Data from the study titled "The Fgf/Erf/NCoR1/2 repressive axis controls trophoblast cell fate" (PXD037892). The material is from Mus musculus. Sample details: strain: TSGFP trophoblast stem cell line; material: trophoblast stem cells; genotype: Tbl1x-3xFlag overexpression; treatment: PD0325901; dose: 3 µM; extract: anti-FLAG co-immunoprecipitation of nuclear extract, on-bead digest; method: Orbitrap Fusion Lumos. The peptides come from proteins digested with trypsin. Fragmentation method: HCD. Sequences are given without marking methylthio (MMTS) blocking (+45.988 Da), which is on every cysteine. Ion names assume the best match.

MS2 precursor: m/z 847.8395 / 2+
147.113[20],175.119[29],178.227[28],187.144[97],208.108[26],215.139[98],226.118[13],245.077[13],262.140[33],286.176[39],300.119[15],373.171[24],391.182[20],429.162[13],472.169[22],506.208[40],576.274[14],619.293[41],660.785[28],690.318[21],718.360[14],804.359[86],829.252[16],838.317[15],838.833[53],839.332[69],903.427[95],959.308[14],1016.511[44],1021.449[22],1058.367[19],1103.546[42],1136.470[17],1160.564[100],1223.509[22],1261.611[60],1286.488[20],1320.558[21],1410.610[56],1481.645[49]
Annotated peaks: 147.113 (y1) | 208.108 (b2-H2O) | 226.118 (b2) | 262.140 (y2) | 300.119 (internal PSD) | 373.171 (y3-H2O) | 391.182 (y3) | 472.169 (b4) | 506.208 (y4) | 619.293 (y5) | 660.785 (y12++) | 718.360 (y6) | 829.252 (b8-NH3) | 838.833 (p-H2O++) | 839.332 (p-NH3++) | 959.308 (b9-H2O) | 1021.449 (y9) | 1058.367 (b10-H2O) | 1136.470 (y10) | 1223.509 (y11) | 1286.488 (b12-H2O) | 1320.558 (y12)
Proposed sequence: QPCPSDGDMVIDEDK [0.99]
Modified residues: only the fixed ones
Molecular formula: C67H107N17O28S3
Precursor error: +0.6 ppm
Explained intensity: 39%
Cleavages seen: 11 of 14
From protein: PC4 and SFRS1-interacting protein (Psip1, Q99JF8)
Position in protein: 201-215